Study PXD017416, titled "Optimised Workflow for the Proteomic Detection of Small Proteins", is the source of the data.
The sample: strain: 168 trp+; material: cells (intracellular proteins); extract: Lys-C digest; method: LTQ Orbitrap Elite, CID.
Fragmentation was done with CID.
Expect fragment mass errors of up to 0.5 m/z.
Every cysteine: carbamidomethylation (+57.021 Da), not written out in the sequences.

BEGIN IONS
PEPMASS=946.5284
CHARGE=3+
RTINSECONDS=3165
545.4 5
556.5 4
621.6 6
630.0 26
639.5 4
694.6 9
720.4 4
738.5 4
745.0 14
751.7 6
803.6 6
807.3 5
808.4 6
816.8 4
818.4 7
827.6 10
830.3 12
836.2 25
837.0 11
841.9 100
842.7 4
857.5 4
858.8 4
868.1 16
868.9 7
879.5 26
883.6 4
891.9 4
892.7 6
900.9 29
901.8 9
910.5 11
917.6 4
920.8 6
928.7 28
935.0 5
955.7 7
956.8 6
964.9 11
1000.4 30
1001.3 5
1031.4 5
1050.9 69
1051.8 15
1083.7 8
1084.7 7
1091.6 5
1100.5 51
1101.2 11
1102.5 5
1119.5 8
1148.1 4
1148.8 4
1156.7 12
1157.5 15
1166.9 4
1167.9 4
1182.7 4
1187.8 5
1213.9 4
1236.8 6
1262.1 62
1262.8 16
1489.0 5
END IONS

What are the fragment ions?
y5 (545.4), y11++ (630.0), y12++ +E (694.6), y13++ +N (751.7), y16++ +QGL (900.9), y17++ +Q (964.9), y18++ +A (1000.4), y19++ +T (1050.9), y20++ +V (1100.5), y21++ +L (1156.7), y23++ +PL (1262.1), y23+++ (841.9), y24+++ +L (879.5), b6 (639.5), b7 +V (738.5), b9 +TA (910.5), b11 +QQ (1166.9), y15-H2O++ (827.6), b7-H2O (720.4), b16-H2O++ (830.3)

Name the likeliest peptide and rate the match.
TTLPLLVTAQQGLNEPRYPSLPGIMK
Confidence in the match: confident, 99%

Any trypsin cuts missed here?
The number of missed sites is 1: after R17.